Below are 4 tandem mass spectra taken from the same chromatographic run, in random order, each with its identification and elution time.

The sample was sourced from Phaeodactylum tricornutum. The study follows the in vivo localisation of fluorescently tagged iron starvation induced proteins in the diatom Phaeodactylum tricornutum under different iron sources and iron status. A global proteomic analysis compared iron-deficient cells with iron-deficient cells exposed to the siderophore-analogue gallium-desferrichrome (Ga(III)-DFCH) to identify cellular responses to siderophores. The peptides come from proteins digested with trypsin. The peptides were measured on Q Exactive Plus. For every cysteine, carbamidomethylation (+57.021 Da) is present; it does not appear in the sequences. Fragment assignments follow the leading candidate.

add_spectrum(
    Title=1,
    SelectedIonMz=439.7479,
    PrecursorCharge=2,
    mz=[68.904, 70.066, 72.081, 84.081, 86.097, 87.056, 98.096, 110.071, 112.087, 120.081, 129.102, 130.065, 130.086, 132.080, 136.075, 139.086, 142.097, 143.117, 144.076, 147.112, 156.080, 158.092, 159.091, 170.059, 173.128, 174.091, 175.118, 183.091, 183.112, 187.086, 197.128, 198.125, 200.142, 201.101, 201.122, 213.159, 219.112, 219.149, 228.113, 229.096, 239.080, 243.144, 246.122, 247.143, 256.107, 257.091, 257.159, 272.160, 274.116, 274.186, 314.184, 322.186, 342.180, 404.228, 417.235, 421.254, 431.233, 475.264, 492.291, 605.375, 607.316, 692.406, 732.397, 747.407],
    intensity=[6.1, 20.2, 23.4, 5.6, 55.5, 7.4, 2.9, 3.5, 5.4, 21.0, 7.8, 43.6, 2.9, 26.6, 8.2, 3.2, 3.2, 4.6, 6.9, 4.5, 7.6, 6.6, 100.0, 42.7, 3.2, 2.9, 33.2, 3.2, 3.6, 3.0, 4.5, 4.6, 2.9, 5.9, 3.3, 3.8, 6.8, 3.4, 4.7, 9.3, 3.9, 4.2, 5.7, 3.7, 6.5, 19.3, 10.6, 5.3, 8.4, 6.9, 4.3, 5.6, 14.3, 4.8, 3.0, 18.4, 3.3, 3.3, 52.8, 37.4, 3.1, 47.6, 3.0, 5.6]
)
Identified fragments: {"175.118": "y1+ +R", "274.186": "y2+ +V", "421.254": "y3+ +F", "492.291": "y4+ +A", "605.375": "y5+ +I", "692.406": "y6+ +S", "274.116": "b2+ +WS", "158.092": "y1-NH3+", "257.159": "y2-NH3+", "404.228": "y3-NH3+", "475.264": "y4-NH3+", "256.107": "b2-H2O+", "246.122": "a2+", "431.233": "parent-NH3++", "173.128": "SI-CO internal", "183.112": "SI-H2O internal", "201.122": "SI internal", "219.112": "AF internal", "219.149": "FV-CO internal", "247.143": "FV internal", "272.160": "SIA internal", "72.081": "imm V", "86.097": "imm L/I", "112.087": "imm R-NH3", "120.081": "imm F", "159.091": "imm W"}
Sequence: WSIAFVR [99%]
Retention time: 54.0 min

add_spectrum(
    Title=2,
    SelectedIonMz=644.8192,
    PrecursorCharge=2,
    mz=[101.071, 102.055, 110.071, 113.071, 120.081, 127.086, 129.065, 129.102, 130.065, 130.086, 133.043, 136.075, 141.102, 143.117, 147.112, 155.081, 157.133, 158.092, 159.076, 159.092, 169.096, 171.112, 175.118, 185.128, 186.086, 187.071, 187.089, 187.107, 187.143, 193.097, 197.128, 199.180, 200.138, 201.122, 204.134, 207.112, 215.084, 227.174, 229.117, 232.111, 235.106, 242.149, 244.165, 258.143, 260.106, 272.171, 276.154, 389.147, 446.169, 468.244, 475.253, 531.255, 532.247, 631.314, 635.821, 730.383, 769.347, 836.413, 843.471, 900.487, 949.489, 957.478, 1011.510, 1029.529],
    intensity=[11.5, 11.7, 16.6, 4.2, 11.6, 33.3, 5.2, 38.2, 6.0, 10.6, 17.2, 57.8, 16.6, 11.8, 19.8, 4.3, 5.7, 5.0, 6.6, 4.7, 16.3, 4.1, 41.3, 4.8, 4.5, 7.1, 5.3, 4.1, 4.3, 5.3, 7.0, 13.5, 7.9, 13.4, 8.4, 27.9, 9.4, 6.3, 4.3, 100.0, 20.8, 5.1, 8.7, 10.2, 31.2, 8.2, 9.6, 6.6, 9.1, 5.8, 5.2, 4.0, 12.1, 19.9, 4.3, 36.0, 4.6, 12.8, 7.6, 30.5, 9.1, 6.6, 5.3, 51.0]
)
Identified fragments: {"175.118": "y1+ +R", "532.247": "y4+ +NQD", "631.314": "y5+ +V", "730.383": "y6+ +V", "843.471": "y7+ +I", "900.487": "y8+ +G", "1029.529": "y9+ +E", "260.106": "b2+ +CV", "389.147": "b3+ +E", "446.169": "b4+ +G", "158.092": "y1-NH3+", "1011.510": "y9-H2O+", "133.043": "a1+", "232.111": "a2+", "143.117": "GI-CO internal", "159.076": "EG-CO internal", "171.112": "GI internal", "187.071": "EG internal", "201.122": "VE-CO internal", "229.117": "VE internal", "101.071": "imm Q", "102.055": "imm E"}
Sequence: CVEGIVVNQDR [99%]
Retention time: 29.5 min

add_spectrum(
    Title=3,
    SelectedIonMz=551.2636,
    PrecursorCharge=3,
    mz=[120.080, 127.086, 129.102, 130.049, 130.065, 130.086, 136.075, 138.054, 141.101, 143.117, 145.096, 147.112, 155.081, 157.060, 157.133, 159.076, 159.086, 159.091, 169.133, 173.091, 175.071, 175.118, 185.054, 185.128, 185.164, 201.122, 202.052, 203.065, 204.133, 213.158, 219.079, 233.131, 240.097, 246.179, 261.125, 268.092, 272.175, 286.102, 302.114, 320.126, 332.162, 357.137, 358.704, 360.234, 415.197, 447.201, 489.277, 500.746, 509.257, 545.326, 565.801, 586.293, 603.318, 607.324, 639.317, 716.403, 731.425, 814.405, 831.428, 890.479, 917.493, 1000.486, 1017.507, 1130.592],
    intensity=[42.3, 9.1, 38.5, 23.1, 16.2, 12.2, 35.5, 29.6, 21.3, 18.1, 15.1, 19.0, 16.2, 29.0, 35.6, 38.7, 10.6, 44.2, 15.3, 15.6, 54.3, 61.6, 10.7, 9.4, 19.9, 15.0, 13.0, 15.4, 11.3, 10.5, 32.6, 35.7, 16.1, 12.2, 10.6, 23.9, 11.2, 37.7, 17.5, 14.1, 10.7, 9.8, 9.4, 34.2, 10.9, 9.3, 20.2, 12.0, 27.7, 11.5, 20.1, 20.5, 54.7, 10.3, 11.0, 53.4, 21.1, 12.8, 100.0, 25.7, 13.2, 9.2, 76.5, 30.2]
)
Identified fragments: {"175.118": "y1+ +R", "360.234": "y3+ +GK", "489.277": "y4+ +E", "603.318": "y5+ +N", "716.403": "y6+ +L", "358.704": "y6++", "831.428": "y7+ +D", "1017.507": "y8+ +W", "509.257": "y8++", "1130.592": "y9+ +L", "565.801": "y9++", "639.317": "y10++ +M[Oxidation]", "203.065": "b2+ +DS", "586.293": "y5-NH3+", "814.405": "y7-NH3+", "1000.486": "y8-NH3+", "500.746": "y8-NH3++", "185.054": "b2-H2O+", "286.102": "b3-H2O+", "357.137": "b4-H2O+", "175.071": "a2+", "145.096": "TA-CO internal", "155.081": "TA-H2O internal", "173.091": "TA internal", "219.079": "AM[Oxidation] internal", "233.131": "M[Oxidation]L-CO internal", "261.125": "M[Oxidation]L internal", "302.114": "WD internal", "320.126": "TAM[Oxidation] internal", "332.162": "AM[Oxidation]L internal", "415.197": "LWD internal", "447.201": "M[Oxidation]LW internal", "159.091": "imm W"}
Sequence: DSTAM[Oxidation]LWDLNEGKR [99%]
Retention time: 42.7 min

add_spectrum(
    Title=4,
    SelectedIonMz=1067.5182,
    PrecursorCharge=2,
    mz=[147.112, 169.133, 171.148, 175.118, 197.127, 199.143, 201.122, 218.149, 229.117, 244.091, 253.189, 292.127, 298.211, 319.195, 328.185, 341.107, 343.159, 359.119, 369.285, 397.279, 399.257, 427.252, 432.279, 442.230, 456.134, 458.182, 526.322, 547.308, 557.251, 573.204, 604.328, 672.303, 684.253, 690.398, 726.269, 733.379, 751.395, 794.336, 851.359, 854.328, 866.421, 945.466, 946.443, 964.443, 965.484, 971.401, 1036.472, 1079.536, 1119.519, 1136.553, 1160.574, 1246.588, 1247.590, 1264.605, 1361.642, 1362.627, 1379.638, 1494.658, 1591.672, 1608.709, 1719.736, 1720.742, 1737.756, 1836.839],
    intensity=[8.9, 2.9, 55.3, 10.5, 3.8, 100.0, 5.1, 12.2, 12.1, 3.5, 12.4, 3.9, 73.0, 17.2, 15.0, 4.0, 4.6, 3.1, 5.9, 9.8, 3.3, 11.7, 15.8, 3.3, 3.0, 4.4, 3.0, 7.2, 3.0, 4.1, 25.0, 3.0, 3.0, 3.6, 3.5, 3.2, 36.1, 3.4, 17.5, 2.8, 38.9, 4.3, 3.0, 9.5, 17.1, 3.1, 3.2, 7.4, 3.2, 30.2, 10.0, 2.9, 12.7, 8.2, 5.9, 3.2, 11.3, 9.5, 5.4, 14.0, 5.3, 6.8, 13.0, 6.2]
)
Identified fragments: {"147.112": "y1+ +K", "218.149": "y2+ +A", "319.195": "y3+ +T", "432.279": "y4+ +L", "547.308": "y5+ +D", "604.328": "y6+ +G", "751.395": "y7+ +F", "866.421": "y8+ +D", "965.484": "y9+ +V", "1079.536": "y10+ +N", "1136.553": "y11+ +G", "1264.605": "y12+ +Q", "1379.638": "y13+ +D", "1494.658": "y14+ +D", "1608.709": "y15+ +N", "1737.756": "y16+ +E", "199.143": "b2+ +VV", "298.211": "b3+ +V", "397.279": "b4+ +V", "526.322": "b5+ +E", "201.122": "y2-NH3+", "733.379": "y7-H2O+", "1119.519": "y11-NH3+", "1246.588": "y12-H2O+", "1247.590": "y12-NH3+", "1591.672": "y15-NH3+", "1719.736": "y16-H2O+", "171.148": "a2+", "369.285": "a4+", "229.117": "VE internal", "244.091": "EN internal", "328.185": "VVE internal", "341.107": "END-H2O internal", "343.159": "VEN internal", "359.119": "END internal", "427.252": "VVVE internal", "442.230": "VVEN internal", "1720.742": "y16-H2O+ isotope"}
Sequence: VVVVENDDQGNVDFGDLTAK [99%]
Retention time: 53.8 min